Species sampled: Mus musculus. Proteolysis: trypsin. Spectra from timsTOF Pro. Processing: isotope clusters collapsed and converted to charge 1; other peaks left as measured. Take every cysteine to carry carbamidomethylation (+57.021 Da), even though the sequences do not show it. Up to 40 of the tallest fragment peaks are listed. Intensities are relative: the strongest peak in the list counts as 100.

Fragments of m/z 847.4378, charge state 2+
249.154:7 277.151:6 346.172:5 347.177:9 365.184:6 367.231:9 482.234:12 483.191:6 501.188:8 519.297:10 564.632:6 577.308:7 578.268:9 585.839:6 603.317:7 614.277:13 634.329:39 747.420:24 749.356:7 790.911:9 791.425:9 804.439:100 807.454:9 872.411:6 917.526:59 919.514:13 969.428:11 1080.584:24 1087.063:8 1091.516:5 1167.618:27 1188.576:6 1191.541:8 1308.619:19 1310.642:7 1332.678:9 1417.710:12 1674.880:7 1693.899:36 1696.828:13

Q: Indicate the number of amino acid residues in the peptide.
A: 15 residues in total.

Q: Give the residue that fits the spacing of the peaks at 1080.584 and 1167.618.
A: The residue matching the gap of 87.034 is serine (S), residue mass 87.032.

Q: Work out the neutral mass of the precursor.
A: From (m/z − 1.00728) × 2 we get 1692.861 Da.

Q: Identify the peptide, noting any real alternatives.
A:
1. LYSYSYLGLGLMSAR (high)

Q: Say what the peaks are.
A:
m/z 277.151: b2
m/z 346.172: b3-18
m/z 577.308: y5
m/z 614.277: b5
m/z 634.329: y6
m/z 747.420: y7
m/z 804.439: y8
m/z 872.411: b7-18
m/z 917.526: y9
m/z 1080.584: y10
m/z 1167.618: y11
m/z 1417.710: y13

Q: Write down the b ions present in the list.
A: b2 and b5.